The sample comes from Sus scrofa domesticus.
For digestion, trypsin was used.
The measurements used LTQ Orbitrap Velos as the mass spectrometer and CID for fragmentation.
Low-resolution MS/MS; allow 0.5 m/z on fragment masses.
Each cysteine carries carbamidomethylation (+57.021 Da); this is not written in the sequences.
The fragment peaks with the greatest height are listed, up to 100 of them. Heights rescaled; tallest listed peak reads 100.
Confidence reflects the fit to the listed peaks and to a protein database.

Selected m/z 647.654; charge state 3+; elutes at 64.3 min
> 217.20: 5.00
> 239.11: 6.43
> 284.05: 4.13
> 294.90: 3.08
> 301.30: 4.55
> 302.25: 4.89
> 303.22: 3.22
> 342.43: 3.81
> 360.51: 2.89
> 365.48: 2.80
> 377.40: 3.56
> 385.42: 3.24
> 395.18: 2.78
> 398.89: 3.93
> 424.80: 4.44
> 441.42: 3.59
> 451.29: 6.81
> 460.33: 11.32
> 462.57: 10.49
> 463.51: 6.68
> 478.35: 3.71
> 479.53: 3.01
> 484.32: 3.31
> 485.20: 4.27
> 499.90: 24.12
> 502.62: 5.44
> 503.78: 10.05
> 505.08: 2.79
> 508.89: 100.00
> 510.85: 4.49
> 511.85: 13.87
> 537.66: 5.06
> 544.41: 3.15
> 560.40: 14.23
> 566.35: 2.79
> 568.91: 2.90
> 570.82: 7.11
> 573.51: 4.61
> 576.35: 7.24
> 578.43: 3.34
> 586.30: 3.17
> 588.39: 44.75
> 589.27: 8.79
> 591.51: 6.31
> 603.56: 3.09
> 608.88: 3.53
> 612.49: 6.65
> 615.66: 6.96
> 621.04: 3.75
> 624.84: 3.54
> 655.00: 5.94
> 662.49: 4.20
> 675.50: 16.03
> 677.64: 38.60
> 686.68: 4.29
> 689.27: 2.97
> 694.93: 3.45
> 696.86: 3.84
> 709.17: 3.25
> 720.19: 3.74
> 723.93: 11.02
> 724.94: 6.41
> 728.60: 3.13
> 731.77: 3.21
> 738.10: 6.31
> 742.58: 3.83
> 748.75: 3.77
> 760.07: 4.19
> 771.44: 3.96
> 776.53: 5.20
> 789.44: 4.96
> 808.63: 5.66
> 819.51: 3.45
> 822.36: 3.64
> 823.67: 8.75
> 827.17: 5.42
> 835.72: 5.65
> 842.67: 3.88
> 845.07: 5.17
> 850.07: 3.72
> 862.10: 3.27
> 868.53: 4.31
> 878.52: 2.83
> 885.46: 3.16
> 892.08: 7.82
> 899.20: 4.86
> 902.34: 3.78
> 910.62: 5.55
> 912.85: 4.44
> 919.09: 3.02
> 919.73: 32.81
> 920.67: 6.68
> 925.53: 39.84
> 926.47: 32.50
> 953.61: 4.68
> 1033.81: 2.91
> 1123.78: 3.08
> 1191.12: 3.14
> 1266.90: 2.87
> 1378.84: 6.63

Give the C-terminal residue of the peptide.
Residue: arginine (R).

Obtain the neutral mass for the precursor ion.
Applying (m/z − 1.00728) × 3 yields 1939.940 Da.

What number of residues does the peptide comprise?
A total of 17 residues.

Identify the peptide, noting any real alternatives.
DHPLLFSDPPFSPTTNR
P(correct): 99%

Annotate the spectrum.
y5+ 588.39
y6+ 675.50
y8+ 919.73
y8++ 460.33
y9++ 508.89
y15++ 845.07
b5+ 576.35
b8+ 925.53
b9++ 511.85
b10++ 560.40
b12++ 677.64
y9-H2O++ 499.90
y5+ isotope 589.27
y8+ isotope 920.67

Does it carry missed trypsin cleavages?
Missed sites: 0.

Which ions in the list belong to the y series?
y5, y6, y8, y9 and y15.

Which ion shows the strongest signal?
The ion at m/z 508.89 is y9++, corresponding to the last 9 residues (PPFSPTTNR), charge 2+.